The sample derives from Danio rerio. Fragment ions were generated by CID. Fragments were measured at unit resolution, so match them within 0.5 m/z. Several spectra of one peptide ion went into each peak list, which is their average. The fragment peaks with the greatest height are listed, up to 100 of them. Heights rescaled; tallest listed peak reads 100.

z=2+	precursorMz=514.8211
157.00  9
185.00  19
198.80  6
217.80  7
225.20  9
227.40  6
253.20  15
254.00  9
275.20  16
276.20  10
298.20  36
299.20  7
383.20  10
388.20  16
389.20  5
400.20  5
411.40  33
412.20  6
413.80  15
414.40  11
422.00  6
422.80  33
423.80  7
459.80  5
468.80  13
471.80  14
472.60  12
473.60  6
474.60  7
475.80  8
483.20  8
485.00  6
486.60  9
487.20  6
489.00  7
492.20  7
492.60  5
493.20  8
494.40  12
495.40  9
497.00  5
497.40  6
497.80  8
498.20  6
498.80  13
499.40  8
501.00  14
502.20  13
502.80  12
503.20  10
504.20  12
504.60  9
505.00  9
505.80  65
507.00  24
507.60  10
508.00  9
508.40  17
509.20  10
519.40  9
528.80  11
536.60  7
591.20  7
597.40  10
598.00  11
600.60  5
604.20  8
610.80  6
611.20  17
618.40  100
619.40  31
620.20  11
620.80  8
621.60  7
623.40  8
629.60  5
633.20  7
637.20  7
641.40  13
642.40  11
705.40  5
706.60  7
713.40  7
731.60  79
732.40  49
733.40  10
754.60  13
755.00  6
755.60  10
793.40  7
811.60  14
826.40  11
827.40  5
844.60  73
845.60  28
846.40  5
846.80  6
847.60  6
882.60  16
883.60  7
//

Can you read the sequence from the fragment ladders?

The 2+ precursor at m/z 514.8211 corresponds to a neutral mass of 1027.628 Da.

y series, reading in from the C-terminus, initial value water plus a proton (19.018):
y 275.20: +256.18 = a mass that would fit K/Q + K/Q
y 388.20: +113.00 = L/I
y 618.40: +230.20 = a gap that could be D + D, or E + T, or M + V
y 731.60: +113.20 = L/I
y 844.60: +113.00 = L/I
Interval from the last y ion to the full peptide (MH+): 184.03 = a gap that could be A + L/I, or P + S

Here is the b series, read from the N-terminus and starting from a proton (1.007):
b 298.20: +297.19 = a gap that this step does not resolve
b 411.40: +113.20 = L/I
b 641.40: +230.00 = a gap that could be D + D, or E + T, or M + V
b 754.60: +113.20 = L/I
b 811.60: +57.00 = G
b 882.60: +71.00 = A
Last b ion to whole peptide (MH+, less water): 128.02 = K/Q

Result: [gap 184.03]LL[gap 230.00]LGA(K/Q), incomplete where a mass is shown. Mass does not tell L from I, so L stands for either.

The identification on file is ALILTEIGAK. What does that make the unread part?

184.03 Da is AL, whose residues add up to 184.121.
230.00 Da is TE, whose residues add up to 230.090.
Total: 1027.628 Da calculated, 1027.628 Da from the precursor.

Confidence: 99%
Matched peaks:
  618.40 y6
  731.60 y7
  844.60 y8
  505.80 parent-H2O++
  298.20 b3
  411.40 b4
  422.80 y8++
  619.40 y6 isotope
  845.60 y8 isotope
  882.60 b9
  275.20 y3
  388.20 y4
  811.60 b8
  754.60 b7
  641.40 b6
  494.40 b5-H2O
  499.40 y5-H2O
  623.40 b6-H2O
  883.60 b9 isotope
  713.40 y7-H2O
  412.20 b4 isotope
  389.20 y4 isotope